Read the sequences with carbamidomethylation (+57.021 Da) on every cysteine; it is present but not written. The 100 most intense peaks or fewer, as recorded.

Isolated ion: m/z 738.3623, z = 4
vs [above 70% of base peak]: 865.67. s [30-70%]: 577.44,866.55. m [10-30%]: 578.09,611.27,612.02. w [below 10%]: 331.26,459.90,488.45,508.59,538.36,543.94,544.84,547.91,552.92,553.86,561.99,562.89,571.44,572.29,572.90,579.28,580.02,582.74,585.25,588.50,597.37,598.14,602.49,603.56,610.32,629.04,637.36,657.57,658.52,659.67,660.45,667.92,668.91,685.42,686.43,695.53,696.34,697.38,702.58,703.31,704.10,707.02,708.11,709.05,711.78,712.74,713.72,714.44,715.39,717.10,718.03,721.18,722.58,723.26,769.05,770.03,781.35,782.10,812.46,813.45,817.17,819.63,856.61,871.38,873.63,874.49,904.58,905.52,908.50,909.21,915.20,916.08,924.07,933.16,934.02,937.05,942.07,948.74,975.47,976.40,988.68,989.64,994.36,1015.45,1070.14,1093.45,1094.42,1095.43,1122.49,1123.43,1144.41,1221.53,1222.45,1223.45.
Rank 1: KVPDTN(deam)GVYM(ox)VPAFTGLGAPHWDAYAR
Conf.: highly likely, 85%
Modifications: deamidation on N6 and oxidation on M10; Chemical formula: C135H196N34O39S; Error: +2.8 ppm; Intensity explained: 55%; Bond coverage: 8 of 26; From protein: Glycerol kinase (glpK, A0AAC9W3D5); Precursor neutral mass: 2949.420 Da
Annotated peaks:
543.94 y9²⁺
561.99 b10²⁺
572.29 y10²⁺
577.44 y16³⁺
578.09 y5-NH3
579.28 y5-NH3 M+1
602.49 b11-H2O²⁺
611.27 b11²⁺
812.46 b8
813.45 b8 M+1
817.17 y15²⁺
819.63 b15²⁺
865.67 y16²⁺
904.58 b17²⁺
915.20 y17²⁺
933.16 b18²⁺
988.68 y18²⁺
1122.49 b10
1123.43 b10 M+1
1221.53 b11
1222.45 b11 M+1

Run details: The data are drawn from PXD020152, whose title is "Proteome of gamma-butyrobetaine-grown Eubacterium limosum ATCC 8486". Species: Eubacterium limosum. Sample details: strain: ATCC 8486; genome: CP019962.1; material: cells; treatment: gamma-butyrobetaine as growth substrate; dose: 50 mM; medium: defined anaerobic low salt medium. Protein cleavage by trypsin. MS instrument: Orbitrap Fusion. Fragment tolerance: 0.5 m/z.